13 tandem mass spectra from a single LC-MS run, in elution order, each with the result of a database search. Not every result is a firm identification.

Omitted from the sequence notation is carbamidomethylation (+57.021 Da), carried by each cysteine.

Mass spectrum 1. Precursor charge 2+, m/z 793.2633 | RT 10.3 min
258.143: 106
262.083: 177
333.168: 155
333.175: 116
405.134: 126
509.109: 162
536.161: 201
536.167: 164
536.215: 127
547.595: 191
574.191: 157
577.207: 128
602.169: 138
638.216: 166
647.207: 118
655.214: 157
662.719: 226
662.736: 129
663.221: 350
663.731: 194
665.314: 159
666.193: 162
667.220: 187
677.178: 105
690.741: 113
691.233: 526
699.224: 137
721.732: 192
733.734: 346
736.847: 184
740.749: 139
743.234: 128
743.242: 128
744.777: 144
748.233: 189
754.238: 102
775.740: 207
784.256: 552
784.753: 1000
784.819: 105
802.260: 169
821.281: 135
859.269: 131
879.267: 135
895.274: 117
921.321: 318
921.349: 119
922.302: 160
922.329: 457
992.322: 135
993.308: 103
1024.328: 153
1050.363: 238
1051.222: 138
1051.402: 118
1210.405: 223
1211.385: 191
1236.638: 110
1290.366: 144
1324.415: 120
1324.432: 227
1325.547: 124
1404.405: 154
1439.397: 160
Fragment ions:
333.175 y3+
691.233 y5+
921.321 y7+
1050.363 y8+
1210.405 y9+
1324.432 y10+
662.719 y10++
262.083 b2+
536.161 b4+
895.274 b7+
1439.397 b11+
258.143 y2-H2O+
802.260 y6-H2O+
733.734 y11-H2O++
748.233 b6-H2O+
992.322 b8-H2O+
993.308 b8-NH3+
784.256 precursor-H2O++
784.753 precursor-NH3++
663.221 y10++ isotope
Best hit: TCNCETEDY[Phospho]GEK
Estimated confidence: 0.99
Elemental formula: C58H89N16O30PS2
Organism: Homo sapiens

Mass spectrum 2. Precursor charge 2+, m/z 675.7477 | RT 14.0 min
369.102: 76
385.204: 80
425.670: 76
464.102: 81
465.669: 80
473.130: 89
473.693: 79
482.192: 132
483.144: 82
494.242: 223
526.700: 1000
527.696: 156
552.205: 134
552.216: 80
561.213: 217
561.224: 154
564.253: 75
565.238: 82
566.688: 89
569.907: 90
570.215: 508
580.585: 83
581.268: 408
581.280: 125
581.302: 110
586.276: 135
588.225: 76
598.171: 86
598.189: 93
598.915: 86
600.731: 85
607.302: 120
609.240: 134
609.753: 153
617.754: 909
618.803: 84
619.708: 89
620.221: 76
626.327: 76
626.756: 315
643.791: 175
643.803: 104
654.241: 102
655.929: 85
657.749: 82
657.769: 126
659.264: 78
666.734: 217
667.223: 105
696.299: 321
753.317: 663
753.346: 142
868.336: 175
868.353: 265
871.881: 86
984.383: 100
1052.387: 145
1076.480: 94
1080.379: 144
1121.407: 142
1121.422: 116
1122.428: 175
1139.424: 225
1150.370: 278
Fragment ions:
494.242 y4+
581.268 y5+
696.299 y6+
753.317 y7+
868.353 y8+
1150.370 y10+
483.144 b4+
598.171 b5+
564.253 y5-NH3+
425.670 y8-H2O++
1052.387 y10-H3PO4+
526.700 y10-H3PO4++
566.688 y10-H2O++
1139.424 y11-H3PO4+
570.215 y11-H3PO4++
626.756 precursor-H3PO4++
666.734 precursor-H2O++
667.223 precursor-NH3++
Best hit: LSS[Phospho]DDGDSSTMR
Estimated confidence: 0.99
Elemental formula: C47H80N15O27PS
Organism: Homo sapiens

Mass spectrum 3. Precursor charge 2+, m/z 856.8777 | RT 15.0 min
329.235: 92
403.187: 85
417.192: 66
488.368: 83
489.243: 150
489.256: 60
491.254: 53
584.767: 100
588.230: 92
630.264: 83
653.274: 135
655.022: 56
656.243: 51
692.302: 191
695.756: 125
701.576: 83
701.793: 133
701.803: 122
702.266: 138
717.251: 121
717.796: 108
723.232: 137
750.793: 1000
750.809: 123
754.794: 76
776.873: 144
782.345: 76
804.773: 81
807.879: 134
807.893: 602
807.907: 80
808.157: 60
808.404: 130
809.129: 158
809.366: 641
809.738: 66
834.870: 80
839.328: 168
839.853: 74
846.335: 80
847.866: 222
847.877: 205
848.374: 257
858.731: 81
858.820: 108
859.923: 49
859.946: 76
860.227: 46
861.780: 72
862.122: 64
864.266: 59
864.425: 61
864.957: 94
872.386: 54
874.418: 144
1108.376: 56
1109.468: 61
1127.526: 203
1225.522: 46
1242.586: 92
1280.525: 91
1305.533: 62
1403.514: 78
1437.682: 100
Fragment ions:
839.328 y7+
692.302 y12++
417.192 b4+
874.418 b8+
1225.522 b11+
1127.526 b11-H3PO4+
1305.533 b12-NH3+
653.274 b12-NH3++
807.893 precursor-H3PO4++
847.877 precursor-H2O++
848.374 precursor-NH3++
Best hit: TEVSETARPSS[Phospho]PDTR
Estimated confidence: 0.65
Alternative assignments: TEVSETARPS[Phospho]SPDTR - 0.15; TEVSETARPSSPDT[Phospho]R - 0.10
The fragments leave the site open.
Organism: Homo sapiens

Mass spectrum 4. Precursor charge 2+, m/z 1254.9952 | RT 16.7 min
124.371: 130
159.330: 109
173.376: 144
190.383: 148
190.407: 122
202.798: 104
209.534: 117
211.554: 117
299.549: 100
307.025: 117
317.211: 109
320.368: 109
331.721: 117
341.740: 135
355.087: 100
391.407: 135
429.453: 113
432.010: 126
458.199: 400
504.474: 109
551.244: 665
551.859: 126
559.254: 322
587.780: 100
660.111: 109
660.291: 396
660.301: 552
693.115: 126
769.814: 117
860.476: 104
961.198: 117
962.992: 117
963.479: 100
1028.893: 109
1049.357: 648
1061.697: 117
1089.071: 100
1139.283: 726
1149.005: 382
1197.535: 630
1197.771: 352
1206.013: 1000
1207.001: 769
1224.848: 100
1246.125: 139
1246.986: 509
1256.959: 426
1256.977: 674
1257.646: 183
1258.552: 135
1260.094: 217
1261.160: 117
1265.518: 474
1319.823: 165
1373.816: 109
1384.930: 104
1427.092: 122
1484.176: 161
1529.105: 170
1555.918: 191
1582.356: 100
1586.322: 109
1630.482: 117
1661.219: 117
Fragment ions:
458.199 b5+
559.254 b6+
660.291 b7+
1149.005 y23-H3PO4++
1206.013 precursor-H3PO4++
Best hit: NQSGATTSSGDTESEEGEGETT[Phospho]VR
Estimated confidence: 0.30
Alternative assignments: NQSGATTSSGDTESEEGEGET[Phospho]TVR - 0.20
The fragments leave the site open.

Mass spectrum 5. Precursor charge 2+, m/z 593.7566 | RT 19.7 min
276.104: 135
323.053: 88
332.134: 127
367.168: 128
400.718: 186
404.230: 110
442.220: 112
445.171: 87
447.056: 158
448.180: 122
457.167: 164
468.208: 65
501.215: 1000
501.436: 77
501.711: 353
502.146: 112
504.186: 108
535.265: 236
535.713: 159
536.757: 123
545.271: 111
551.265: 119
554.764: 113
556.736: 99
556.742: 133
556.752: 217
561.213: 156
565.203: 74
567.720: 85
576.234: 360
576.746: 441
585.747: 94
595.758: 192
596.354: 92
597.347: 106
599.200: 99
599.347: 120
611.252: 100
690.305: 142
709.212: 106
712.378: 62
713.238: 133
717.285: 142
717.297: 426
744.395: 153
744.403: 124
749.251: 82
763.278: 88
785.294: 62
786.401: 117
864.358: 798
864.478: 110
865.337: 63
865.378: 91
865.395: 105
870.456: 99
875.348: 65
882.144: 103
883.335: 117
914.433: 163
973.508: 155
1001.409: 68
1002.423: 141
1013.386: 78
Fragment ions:
717.297 y5+
864.358 y6+
1001.409 y7+
501.215 y7++
713.238 b5+
883.335 b7+
556.736 y8-NH3++
865.337 b7-H2O+
599.200 internal HFY[Phospho]A
Best hit: GQHFY[Phospho]AVER
Estimated confidence: 0.99
Elemental formula: C50H72N15O17P
Organism: Homo sapiens

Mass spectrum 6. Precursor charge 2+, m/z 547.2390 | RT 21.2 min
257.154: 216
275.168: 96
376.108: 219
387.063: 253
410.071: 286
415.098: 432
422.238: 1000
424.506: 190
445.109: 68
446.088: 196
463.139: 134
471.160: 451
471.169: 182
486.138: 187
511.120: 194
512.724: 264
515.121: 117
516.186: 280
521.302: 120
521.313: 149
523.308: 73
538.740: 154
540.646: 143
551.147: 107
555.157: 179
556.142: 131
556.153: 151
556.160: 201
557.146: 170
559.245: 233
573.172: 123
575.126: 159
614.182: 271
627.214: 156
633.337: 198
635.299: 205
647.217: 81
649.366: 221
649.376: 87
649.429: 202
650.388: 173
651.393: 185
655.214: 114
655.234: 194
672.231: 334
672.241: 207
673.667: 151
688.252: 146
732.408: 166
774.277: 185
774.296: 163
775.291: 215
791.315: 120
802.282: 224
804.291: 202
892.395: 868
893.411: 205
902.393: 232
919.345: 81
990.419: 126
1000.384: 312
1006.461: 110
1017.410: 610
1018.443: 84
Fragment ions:
275.168 y2+
422.238 y3+
521.313 y4+
649.366 y5+
892.395 y6+
445.109 b3+
573.172 b4+
672.241 b5+
555.157 b4-H2O+
556.142 b4-NH3+
655.214 b5-NH3+
802.282 b6-NH3+
471.160 internal Y[Phospho]QV
486.138 internal NY[Phospho]Q
Best hit: SNY[Phospho]QVFQK
Estimated confidence: 0.99
Elemental formula: C46H69N12O17P
Organism: Homo sapiens

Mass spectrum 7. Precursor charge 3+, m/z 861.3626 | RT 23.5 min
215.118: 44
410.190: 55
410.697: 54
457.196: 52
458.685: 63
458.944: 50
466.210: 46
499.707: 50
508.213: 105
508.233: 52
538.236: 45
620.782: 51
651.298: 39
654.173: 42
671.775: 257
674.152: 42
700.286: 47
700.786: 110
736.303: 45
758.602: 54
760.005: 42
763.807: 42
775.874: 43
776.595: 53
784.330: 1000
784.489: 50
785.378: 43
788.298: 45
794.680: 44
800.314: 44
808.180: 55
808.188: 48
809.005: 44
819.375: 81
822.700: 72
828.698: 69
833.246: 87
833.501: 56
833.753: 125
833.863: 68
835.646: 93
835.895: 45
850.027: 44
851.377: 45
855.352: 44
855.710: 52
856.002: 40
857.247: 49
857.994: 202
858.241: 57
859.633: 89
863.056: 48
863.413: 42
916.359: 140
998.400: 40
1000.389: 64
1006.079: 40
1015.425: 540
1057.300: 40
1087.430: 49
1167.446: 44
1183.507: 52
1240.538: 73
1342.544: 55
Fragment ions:
538.236 y4+
819.375 y7+
410.190 y7++
1000.389 y8+
1087.430 y9+
1342.544 y12+
671.775 y12++
700.286 y13++
784.330 y15++
833.863 y16++
788.298 b7+
916.359 b8+
1015.425 b9+
1183.507 b11+
1240.538 b12+
651.298 y13-H3PO4++
998.400 b9-NH3+
828.698 precursor-H3PO4+++
855.352 precursor-H2O+++
Best hit: QENCGAQQVPAGPGTST[Phospho]PPSS[Phospho]PVR
Estimated confidence: 0.75
Alternative assignments: QENCGAQQVPAGPGTS[Phospho]TPPSS[Phospho]PVR - 0.05
The fragments leave the site open.
Organism: Homo sapiens

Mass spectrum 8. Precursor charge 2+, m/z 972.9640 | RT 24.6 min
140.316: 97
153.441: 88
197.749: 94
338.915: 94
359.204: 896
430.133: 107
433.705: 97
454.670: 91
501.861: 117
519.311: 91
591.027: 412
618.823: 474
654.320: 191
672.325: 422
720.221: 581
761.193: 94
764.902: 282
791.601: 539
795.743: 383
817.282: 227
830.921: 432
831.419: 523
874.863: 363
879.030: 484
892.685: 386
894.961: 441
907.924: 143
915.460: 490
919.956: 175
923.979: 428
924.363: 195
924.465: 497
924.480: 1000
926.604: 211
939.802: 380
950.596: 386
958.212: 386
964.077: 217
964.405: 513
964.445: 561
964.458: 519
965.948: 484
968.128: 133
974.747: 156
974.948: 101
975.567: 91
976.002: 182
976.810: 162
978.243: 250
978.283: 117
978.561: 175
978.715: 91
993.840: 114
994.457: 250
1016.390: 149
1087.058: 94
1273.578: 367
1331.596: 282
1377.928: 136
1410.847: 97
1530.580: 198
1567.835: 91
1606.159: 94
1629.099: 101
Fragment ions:
359.204 y3+
672.325 y6+
1273.578 b11+
654.320 y6-H2O+
618.823 y11-H3PO4++
830.921 y15-H3PO4++
923.979 precursor-H3PO4++
964.445 precursor-NH3++
831.419 y15-H3PO4++ isotope
Best hit: SVPVNNLPERS[Phospho]PTDSPR
Estimated confidence: 0.90
Elemental formula: C78H130N25O31P
Organism: Homo sapiens

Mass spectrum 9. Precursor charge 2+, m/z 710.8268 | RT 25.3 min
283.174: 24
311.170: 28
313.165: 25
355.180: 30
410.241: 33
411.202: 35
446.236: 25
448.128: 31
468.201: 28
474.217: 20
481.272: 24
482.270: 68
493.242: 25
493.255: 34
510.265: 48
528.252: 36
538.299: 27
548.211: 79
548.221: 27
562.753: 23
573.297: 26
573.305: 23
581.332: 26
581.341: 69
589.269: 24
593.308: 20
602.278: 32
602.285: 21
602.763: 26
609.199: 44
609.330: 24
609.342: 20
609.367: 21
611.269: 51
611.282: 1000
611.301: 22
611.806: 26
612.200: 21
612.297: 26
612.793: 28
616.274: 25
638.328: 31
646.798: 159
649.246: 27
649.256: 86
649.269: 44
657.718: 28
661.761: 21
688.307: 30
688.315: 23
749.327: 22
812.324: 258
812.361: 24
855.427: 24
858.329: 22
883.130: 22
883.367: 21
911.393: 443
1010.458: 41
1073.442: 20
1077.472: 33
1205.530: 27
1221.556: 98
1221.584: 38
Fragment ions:
548.211 y4+
649.256 y5+
812.324 y6+
911.393 y7+
1010.458 y8+
562.753 y9++
1221.556 y10+
611.282 y10++
646.798 y11++
411.202 b5+
510.265 b6+
609.330 b7+
602.278 y10-H2O++
602.763 y10-NH3++
493.242 b6-NH3+
855.427 b9-H2O+
482.270 a6+
581.341 a7+
311.170 internal PNV
410.241 internal PNVV
573.305 internal PNVVY
609.199 internal YTY[Phospho]T
Best hit: GAAPNVVYTY[Phospho]TGK
Estimated confidence: 0.99
Elemental formula: C61H94N15O22P
Organism: Homo sapiens

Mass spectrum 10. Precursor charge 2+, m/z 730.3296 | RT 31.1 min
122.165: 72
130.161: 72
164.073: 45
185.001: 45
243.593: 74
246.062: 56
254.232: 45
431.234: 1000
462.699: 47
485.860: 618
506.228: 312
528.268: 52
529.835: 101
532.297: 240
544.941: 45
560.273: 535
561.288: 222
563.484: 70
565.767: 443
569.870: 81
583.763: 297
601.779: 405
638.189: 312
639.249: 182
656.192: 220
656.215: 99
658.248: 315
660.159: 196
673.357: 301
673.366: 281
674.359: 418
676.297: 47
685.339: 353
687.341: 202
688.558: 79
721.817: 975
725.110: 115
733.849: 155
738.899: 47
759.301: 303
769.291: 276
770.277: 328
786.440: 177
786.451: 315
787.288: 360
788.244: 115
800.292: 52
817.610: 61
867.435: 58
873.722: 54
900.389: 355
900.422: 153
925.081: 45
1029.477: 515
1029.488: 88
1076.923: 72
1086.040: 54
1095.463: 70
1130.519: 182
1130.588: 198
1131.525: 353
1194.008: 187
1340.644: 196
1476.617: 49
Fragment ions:
431.234 y3+
560.273 y4+
673.366 y5+
786.451 y6+
1029.477 y7+
1130.519 y8+
565.767 y8++
787.288 b6+
900.389 b7+
506.228 y7-H2O++
656.192 b5-H2O+
769.291 b6-H2O+
759.301 a6+
721.817 precursor-NH3++
Best hit: EEATY[Phospho]LLEQQR
Estimated confidence: 0.99
Elemental formula: C59H95N16O25P
Organism: Homo sapiens

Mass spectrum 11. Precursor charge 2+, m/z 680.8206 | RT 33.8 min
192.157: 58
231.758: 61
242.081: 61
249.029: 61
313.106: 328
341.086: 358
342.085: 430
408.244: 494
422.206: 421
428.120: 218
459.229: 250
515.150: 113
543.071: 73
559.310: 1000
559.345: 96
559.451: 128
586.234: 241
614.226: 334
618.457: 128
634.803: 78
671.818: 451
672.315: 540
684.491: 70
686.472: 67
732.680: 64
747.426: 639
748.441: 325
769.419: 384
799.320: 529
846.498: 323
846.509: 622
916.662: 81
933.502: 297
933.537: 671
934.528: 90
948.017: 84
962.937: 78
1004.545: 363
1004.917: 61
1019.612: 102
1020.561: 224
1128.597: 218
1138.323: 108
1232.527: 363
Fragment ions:
747.426 y7+
846.498 y8+
933.537 y9+
1020.561 y10+
559.310 y11++
341.086 b2+
428.120 b3+
515.150 b4+
614.226 b5+
671.818 precursor-H2O++
672.315 precursor-NH3++
Best hit: Y[Phospho]PSSVSAITDIK
Estimated confidence: 0.90
Elemental formula: C57H94N13O23P
Organism: Homo sapiens

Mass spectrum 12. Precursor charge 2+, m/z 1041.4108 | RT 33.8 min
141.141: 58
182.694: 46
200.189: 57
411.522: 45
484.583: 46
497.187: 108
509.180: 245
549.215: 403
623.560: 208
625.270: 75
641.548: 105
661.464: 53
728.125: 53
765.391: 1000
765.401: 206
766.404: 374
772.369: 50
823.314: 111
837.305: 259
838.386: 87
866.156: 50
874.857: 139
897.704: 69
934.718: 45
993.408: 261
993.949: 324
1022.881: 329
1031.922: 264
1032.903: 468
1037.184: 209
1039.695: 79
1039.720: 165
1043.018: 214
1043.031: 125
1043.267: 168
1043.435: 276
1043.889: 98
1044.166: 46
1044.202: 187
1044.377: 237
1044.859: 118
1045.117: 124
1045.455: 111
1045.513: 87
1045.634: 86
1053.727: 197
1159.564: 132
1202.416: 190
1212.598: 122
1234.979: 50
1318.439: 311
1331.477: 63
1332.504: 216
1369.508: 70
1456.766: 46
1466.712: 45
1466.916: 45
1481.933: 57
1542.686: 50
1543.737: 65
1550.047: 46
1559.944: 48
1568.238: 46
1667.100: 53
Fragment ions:
765.401 y6+
874.857 y14++
549.215 b5+
1202.416 b10+
1032.903 precursor-NH3++
Best hit: AMMSQSGHEY[Phospho]DPINYMK
Estimated confidence: 0.70
Alternative assignments: AMMSQS[Phospho]GHEYDPINYMK - 0.15
The fragments leave the site open.
Organism: Homo sapiens

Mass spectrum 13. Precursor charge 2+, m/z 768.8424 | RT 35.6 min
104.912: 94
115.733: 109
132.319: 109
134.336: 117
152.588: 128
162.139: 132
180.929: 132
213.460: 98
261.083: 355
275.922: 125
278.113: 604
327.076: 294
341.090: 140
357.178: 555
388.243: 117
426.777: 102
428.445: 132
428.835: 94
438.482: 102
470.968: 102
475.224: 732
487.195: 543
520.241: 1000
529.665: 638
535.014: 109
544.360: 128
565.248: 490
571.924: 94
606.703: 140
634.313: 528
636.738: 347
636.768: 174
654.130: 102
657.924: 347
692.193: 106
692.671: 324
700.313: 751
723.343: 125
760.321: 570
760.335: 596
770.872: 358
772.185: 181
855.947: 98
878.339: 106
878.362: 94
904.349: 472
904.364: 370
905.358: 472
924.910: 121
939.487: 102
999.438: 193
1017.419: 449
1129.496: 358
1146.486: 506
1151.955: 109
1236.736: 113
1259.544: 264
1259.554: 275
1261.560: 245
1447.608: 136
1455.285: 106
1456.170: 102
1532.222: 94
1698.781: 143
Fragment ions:
904.364 y6+
1146.486 y8+
1259.554 y9+
278.113 b2+
520.241 b4+
999.438 y7-H2O+
261.083 b2-NH3+
760.335 precursor-NH3++
357.178 internal NLE
Best hit: YNLELTY[Phospho]EHFK
Estimated confidence: 0.90
Elemental formula: C69H98N15O23P
Organism: Homo sapiens

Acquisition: The sample was sourced from Homo sapiens. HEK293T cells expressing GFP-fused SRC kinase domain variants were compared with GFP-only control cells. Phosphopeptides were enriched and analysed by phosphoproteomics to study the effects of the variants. Experimental condition: strain: HEK293T; material: cell lysate; extract: TiO2 phosphopeptide enrichment. Digestion: trypsin.